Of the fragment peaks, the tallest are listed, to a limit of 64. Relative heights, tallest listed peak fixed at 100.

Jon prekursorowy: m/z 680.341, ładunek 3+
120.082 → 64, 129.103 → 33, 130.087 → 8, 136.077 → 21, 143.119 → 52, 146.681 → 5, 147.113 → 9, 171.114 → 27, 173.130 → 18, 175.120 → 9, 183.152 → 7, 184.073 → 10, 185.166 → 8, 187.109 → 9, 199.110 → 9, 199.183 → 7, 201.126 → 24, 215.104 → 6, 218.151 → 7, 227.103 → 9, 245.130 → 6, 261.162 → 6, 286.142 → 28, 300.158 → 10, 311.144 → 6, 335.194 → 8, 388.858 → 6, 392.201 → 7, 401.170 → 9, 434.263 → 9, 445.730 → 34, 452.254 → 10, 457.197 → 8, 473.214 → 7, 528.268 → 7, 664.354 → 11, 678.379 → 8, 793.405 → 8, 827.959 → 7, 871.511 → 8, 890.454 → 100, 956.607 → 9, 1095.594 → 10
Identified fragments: 890.454 y8, 120.082 imm F, 445.730 y8^2, 129.103 y1-H2O, 664.354 y6, 434.263 y4, 147.113 y1, 130.087 y1-NH3, 457.197 PETE internal, 335.194 y3, 793.405 y7, 392.201 PFF internal, 473.214 b4
Best hit: NNPFFSLESIPETEVSTK
ID confidence: 90%
Chemical formula: C91H139N21O32
Theoretical neutral mass: 2037.9895 Da
Share of listed intensity explained: 46%

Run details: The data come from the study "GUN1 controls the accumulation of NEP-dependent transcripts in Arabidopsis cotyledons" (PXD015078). Taxonomy: Arabidopsis thaliana. Soluble protein extracts from 6-day-old seedlings grown on plates with or without the plastid translation inhibitor lincomycin were analysed by DDA proteomics to find chloroplast transit peptide fragments. Wild type and gun1 mutants were compared; the runs here are wild type (Col-0) only. Sample conditions: strain: Col-0; genotype: wild type; material: seedlings (cotyledons); treatment: lincomycin; time: 6 days after sowing; extract: soluble protein fraction. The digest was prepared with trypsin. Mass spectrometer used: Q Exactive.